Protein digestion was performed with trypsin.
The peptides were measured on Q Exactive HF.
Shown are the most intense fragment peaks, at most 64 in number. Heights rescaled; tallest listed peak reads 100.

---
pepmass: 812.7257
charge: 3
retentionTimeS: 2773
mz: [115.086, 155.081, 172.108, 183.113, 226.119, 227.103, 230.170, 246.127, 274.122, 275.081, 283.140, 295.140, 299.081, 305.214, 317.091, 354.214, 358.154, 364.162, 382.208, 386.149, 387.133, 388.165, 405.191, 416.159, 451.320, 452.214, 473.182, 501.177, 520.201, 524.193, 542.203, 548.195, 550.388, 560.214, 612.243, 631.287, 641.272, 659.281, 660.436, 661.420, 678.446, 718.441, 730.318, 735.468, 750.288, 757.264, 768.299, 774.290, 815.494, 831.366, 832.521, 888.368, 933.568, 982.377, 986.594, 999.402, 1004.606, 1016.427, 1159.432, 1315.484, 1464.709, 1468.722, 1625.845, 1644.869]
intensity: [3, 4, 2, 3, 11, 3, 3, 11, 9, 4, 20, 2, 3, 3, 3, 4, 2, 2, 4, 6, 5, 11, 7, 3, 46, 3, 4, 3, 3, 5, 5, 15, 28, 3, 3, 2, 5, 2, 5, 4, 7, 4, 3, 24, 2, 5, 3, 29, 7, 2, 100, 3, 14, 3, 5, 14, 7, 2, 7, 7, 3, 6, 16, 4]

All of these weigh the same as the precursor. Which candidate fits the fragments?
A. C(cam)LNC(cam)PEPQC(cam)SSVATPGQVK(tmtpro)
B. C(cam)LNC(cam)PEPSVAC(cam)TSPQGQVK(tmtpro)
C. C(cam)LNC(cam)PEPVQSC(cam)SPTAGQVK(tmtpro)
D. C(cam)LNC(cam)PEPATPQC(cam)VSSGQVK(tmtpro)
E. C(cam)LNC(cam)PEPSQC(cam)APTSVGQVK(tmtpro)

A, peptide C(cam)LNC(cam)PEPQC(cam)SSVATPGQVK(tmtpro). Matching b and y ions: 13 for A, 8 for B, 9 for C, 8 for D and 8 for E.

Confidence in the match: high
Explained peaks: 155.081 (internal-PG), 226.119 (internal-PQ), 227.103 (internal-PE), 246.127 (a2), 274.122 (b2), 275.081 (internal-NC(cam)), 283.140 (internal-PGQ), 305.214 (tag ion), 382.208 (internal-PGQV), 386.149 (internal-PQC(cam)), 387.133 (internal-C(cam)PE), 388.165 (b3), 451.320 (y1), 452.214 (internal-PEPQ), 473.182 (internal-PQC(cam)S), 501.177 (internal-NC(cam)PE), 520.201 (a4), 548.195 (b4), 550.388 (y2), 560.214 (internal-PQC(cam)SS), 612.243 (internal-PEPQC(cam)), 659.281 (internal-PQC(cam)SSV), 660.436 (y3-18), 661.420 (y3-17), 678.446 (y3), 718.441 (y4-17), 735.468 (y4), 757.264 (b6-17), 774.290 (b6), 815.494 (y5-17), 832.521 (y5), 933.568 (y6), 982.377 (b8-17), 986.594 (y7-18), 999.402 (b8), 1004.606 (y7), 1159.432 (b9), 1315.484 (b11-18), 1644.869 (y13-18)